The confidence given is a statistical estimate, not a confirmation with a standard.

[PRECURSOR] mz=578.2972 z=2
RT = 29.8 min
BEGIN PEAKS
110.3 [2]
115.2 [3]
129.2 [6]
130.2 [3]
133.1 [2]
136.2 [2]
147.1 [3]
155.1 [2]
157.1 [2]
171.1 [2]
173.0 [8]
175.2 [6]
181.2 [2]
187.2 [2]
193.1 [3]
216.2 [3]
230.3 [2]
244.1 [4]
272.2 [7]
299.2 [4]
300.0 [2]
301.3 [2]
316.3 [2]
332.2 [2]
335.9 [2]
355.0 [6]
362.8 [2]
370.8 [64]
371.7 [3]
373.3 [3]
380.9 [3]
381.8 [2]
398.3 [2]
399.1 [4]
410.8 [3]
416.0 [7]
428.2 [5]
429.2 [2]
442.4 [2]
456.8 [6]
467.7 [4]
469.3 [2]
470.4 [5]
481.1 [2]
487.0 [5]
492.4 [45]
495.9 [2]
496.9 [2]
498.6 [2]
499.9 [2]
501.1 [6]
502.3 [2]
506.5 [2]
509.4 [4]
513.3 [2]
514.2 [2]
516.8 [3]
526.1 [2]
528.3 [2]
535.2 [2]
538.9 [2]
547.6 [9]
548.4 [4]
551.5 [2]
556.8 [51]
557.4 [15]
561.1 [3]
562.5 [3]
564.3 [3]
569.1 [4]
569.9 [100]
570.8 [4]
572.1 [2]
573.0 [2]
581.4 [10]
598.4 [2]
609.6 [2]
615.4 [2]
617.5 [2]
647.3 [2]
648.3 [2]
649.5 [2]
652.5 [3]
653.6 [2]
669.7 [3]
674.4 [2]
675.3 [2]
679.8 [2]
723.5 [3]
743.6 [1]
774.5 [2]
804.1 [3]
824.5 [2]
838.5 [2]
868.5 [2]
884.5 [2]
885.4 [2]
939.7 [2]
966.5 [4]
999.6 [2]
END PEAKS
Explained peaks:
y7++ 370.8
y10++ 492.4
y5-NH3 581.4
b1 173.0
y2 272.2
b4 416.0
y1 175.2
y3 428.2
y10-NH3 966.5
b2 244.1
Leading candidate: (carb)-EAGDAAGLRPR
Confidence in the match: 90%
Monoisotopic mass: 1154.5792 Da
Bonds covered: 6 of 10

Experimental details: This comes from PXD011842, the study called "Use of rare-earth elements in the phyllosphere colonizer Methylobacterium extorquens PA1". The sample comes from Methylorubrum extorquens PA1. Experimental condition: strain: PA1; material: bacterial cells. Enzymatic digestion was performed using trypsin. These are HCD spectra acquired on Orbitrap Fusion. MS2 resolution: low (0.5 m/z tolerance).